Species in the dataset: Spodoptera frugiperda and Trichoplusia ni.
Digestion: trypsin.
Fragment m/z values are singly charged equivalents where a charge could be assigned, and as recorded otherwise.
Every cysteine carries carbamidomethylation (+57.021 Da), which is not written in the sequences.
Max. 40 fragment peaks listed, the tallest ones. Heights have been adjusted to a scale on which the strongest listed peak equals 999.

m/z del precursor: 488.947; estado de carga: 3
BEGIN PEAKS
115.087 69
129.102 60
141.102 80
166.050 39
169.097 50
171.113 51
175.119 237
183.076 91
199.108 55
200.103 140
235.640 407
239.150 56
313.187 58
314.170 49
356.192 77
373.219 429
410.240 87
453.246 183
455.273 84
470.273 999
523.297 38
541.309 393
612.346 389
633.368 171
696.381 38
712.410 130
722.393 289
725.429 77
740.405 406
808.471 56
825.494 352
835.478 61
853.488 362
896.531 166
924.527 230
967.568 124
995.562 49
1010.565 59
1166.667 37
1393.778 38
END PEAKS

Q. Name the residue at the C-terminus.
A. Arginine [R].

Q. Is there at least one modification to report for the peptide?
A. No.

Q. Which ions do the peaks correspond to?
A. 175.12 y1 +R | 373.22 y3 +PT | 470.27 y4 +P | 235.64 y4^2+ | 541.31 y5 +A | 612.35 y6 +A | 725.43 y7 +L | 1010.57 y10 +PTS | 1166.67 y11 +R | 633.37 y12^2+ +V | 200.10 b2 +AQ | 455.27 b4 +VR | 740.41 b7 +PTS | 853.49 b8 +L | 924.53 b9 +A | 995.56 b10 +A | 356.19 y3-NH3 | 453.25 y4-NH3 | 523.30 y5-H2O | 183.08 b2-NH3 | 722.39 b7-H2O | 835.48 b8-H2O | 712.41 a7 | 825.49 a8 | 896.53 a9 | 967.57 a10 | 141.10 internal AP-CO | 169.10 internal AP | 171.11 internal PT-CO | 199.11 internal PT

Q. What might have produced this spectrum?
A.
1. AQVRPTSLAAPPTR, confident, 99%